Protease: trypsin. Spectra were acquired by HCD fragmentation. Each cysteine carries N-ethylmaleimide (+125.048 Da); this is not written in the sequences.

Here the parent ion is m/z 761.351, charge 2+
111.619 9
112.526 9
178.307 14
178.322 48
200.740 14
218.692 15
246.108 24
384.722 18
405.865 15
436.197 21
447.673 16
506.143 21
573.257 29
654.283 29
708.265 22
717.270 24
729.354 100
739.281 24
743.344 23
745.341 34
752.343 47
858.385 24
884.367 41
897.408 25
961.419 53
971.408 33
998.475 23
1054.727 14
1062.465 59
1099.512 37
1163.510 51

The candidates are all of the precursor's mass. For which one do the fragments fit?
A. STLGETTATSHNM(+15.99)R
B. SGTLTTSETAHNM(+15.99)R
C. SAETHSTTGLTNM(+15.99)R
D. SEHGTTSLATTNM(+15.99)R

Chosen: B (SGTLTTSETAHNM(+15.99)R).

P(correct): 99%
Annotation: b3 246.108, y3 436.197, y4 573.257, prec-64^2+ 729.354, y6 745.341, prec-18^2+ 752.343, y8 961.419, y9 1062.465, y10-64 1099.512, y10 1163.510